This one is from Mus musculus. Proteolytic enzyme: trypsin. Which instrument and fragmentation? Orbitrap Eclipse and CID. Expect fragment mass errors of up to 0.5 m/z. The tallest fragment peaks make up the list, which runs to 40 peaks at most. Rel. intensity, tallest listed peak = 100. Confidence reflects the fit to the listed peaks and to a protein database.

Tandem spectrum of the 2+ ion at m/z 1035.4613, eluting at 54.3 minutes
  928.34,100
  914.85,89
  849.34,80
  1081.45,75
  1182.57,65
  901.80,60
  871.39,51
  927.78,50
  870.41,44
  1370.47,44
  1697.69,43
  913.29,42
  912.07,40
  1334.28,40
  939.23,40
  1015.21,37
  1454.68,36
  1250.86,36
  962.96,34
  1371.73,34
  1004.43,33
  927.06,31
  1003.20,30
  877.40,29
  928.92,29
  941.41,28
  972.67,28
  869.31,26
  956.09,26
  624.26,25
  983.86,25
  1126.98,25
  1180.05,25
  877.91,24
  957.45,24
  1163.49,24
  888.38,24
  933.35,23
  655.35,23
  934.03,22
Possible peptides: {"LQMPVMGMTPADDFCQGTK": "90%"}
Modified residues: none
Monoisotopic mass: 2068.9090 Da
Explained intensity: 36%
Bond coverage: 6 of 18
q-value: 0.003
Order not fixed by the main ion series: L1-Q2, P4-M6, G7-M8, P10-A11, D12-K19
Matched peaks:
914.85 y17++
849.34 y16++
1081.45 y10
1182.57 y11
871.39 b8-NH3
870.41 b8-H2O
1370.47 y13
1697.69 y16
913.29 y8
888.38 b8